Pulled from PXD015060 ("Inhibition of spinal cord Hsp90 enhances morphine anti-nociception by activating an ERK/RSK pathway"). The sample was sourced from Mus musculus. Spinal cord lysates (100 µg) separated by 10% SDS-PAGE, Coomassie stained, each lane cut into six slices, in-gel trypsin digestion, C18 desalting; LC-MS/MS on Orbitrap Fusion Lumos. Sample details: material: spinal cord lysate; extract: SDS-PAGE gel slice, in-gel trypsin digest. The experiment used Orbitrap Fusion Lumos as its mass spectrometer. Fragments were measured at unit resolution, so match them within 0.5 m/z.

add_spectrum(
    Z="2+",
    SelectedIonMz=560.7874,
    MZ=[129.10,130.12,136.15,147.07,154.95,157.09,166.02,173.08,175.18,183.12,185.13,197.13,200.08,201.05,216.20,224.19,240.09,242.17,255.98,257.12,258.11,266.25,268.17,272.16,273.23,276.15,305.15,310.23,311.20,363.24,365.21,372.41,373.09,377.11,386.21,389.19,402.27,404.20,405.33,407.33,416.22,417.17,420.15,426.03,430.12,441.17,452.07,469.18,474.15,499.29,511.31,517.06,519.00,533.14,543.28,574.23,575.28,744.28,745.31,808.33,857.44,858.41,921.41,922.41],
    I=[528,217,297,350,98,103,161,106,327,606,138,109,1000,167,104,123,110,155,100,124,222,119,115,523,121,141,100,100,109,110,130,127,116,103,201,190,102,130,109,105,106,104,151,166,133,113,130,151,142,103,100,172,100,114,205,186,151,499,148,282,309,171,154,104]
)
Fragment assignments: 147.07 = y1, 276.15 = y2, 389.19 = y3, 574.23 = y5, 808.33 = y7, 921.41 = y8, 200.08 = b2, 129.10 = y1-H2O, 258.11 = y2-H2O, 499.29 = y4-H2O, 183.12 = b2-NH3, 922.41 = y8 M+1
Match: AQISM[Oxidation]GQLEK
Posterior probability: 99%
Also possible: none
Chemical formula: C46H81N13O17S; Monoisotopic mass: 1119.5594 Da; Mass error: +0.7 ppm; Intensity explained: 33%; Cleavages seen: 6 of 9; From protein: Carbonic anhydrase 14 (Ca14, Q9WVT6); Taxon: Mus musculus; Neutral mass: 1119.560 Da; Stretches of unproven order: A1-Q2, S4-M5, G6-Q7